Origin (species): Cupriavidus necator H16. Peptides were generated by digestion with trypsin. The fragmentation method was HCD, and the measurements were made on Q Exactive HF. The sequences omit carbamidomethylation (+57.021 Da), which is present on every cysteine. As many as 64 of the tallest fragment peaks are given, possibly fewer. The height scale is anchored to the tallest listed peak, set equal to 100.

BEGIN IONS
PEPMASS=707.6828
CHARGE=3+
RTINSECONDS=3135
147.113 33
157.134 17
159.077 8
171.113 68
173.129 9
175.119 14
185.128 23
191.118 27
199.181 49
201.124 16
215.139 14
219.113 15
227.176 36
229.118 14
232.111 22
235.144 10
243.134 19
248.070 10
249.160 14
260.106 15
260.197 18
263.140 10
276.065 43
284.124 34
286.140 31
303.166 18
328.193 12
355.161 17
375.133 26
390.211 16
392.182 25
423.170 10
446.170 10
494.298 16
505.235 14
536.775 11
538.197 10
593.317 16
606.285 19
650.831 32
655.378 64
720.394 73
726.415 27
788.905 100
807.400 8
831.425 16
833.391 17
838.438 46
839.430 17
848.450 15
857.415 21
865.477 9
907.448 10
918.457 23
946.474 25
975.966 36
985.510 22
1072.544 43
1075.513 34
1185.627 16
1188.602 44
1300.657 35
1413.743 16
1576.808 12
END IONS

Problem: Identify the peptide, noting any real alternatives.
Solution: GLDCVYLDISHQPESFLK
Posterior probability: 99%

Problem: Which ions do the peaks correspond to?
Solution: 147.113 (y1); 260.197 (y2); 494.298 (y4); 720.394 (y6); 848.450 (y7); 985.510 (y8); 1072.544 (y9); 536.775 (y9++); 1185.627 (y10); 593.317 (y10++); 1300.657 (y11); 650.831 (y11++); 1413.743 (y12); 1576.808 (y13); 788.905 (y13++); 838.438 (y14++); 918.457 (y15++); 975.966 (y16++); 171.113 (b2); 286.140 (b3); 446.170 (b4); 303.166 (y5-H2O++); 831.425 (y7-NH3); 173.129 (internal-IS-CO); 201.124 (internal-IS); 229.118 (internal-LD); 232.111 (internal-CV-CO); 235.144 (internal-VY-CO); 248.070 (internal-DC-CO); 260.106 (internal-CV); 263.140 (internal-VY); 276.065 (internal-DC); 355.161 (internal-QPE); 375.133 (internal-DCV); 392.182 (internal-YLD); 423.170 (internal-CVY); 538.197 (internal-DCVY)